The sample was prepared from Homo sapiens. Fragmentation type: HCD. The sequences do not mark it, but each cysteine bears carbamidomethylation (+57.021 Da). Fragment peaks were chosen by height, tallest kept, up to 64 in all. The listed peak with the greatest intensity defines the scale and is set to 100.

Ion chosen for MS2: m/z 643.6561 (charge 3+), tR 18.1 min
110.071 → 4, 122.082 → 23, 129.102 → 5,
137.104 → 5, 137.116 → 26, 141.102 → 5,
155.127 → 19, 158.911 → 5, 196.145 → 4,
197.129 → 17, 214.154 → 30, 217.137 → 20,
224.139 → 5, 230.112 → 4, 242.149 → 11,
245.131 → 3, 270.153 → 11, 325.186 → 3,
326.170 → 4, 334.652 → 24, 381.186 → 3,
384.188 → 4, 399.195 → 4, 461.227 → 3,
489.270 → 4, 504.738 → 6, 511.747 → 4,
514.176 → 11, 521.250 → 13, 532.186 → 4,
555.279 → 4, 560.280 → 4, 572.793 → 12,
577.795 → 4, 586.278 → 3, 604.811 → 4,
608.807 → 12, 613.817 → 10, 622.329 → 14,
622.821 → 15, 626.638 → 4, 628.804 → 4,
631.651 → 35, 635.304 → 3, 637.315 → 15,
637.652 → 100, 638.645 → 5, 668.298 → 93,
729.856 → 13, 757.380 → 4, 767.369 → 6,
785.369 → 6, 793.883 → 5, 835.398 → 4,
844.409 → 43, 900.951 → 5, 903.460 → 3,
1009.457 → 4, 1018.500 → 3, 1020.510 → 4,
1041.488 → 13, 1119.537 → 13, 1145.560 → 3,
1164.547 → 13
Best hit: LQTQTTYRGIVDCM[Oxidation]VK
Certainty: 35%
Also possible: QLASAKSVFTEVLSSM[Oxidation]QS - 35%
Measured neutral mass: 1927.946 Da
Assignments, assuming the first:
637.652: prec-H2O³⁺
844.409: y14²⁺
214.154: a2
729.856: y12²⁺
242.149: b2
785.369: y13-NH3²⁺
793.883: y13²⁺
224.139: b2-H2O
129.102: y1-H2O
628.804: y10²⁺
835.398: y14-H2O²⁺
555.279: b5-NH3
326.170: b3-NH3
325.186: b3-H2O